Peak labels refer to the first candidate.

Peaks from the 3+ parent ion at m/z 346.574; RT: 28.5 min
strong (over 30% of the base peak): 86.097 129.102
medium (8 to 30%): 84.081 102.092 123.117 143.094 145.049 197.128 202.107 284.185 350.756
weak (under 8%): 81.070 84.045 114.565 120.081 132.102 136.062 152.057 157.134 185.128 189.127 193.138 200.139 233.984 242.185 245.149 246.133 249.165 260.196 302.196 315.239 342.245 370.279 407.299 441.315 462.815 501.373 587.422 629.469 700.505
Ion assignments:
  84.045 a1
  84.081 K-17 immonium
  86.097 L/I immonium
  132.102 y1
  157.134 IA-28 internal
  185.128 IA internal
  197.128 a2
  200.139 AK internal
  242.185 y2-18
  260.196 y2
  315.239 y5^2
  342.245 y6-17^2
  350.756 y6^2
  370.279 KKI internal
  407.299 y7^2
  441.315 IAKK internal
  501.373 y4
  629.469 y5
  700.505 y6
Proposed peptide: [Gln->pyro-Glu]-QLIAKKIKL
Certainty: 99%
Cleavages seen: 6 of 8

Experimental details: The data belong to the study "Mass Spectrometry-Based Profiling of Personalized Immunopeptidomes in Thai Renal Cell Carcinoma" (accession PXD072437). Source species: Homo sapiens. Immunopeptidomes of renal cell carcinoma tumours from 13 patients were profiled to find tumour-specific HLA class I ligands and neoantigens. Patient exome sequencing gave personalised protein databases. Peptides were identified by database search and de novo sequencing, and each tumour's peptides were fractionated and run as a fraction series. Recorded for this sample: material: kidney tumour tissue; clinical group: renal cell carcinoma; extract: HLA class I immunopeptides (W6/32 immunoprecipitation); fraction: 5. Which protease was used? None; the peptides were measured undigested. Measured on Q Exactive HF.